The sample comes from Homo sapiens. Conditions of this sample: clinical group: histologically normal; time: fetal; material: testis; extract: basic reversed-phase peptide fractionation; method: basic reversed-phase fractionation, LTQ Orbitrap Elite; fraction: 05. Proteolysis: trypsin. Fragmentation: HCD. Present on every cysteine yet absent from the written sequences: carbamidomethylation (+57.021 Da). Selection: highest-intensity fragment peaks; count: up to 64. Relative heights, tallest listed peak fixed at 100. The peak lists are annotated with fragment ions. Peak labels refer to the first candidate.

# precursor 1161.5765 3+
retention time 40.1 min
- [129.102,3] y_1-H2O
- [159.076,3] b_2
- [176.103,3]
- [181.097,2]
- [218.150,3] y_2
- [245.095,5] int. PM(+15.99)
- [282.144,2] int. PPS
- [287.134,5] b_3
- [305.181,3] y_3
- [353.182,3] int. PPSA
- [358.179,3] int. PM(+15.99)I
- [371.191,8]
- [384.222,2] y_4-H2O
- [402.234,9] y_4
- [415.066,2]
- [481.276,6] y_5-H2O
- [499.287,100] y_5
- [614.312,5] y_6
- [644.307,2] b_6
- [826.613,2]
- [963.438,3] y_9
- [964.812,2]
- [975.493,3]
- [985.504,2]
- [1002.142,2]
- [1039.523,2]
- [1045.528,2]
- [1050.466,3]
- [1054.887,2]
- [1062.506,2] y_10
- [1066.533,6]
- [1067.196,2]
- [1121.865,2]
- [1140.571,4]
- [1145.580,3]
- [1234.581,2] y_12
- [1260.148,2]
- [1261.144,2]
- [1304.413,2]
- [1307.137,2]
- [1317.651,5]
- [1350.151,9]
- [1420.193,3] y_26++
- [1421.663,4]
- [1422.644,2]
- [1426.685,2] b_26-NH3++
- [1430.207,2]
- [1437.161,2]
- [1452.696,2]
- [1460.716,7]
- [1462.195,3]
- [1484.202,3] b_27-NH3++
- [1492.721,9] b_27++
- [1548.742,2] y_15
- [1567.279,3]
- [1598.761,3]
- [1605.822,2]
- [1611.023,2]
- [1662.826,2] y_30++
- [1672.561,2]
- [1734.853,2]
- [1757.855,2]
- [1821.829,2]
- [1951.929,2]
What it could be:
1. TGQPM(+15.99)INLYTDRETGKLKGEATVSFDDPPSAK (prob. 90%)
Modified residues: oxidation on M5 | Molecular formula: C150H240N40O53S | Error: +1.2 ppm | Cleavages seen: 12 of 31 | Source protein: RNA-binding protein FUS (FUS, P35637) | Stretches of unproven order: T1-G2, P4-I6, N7-L17, K18-E20, A21-T22, S24-D26, A31-K32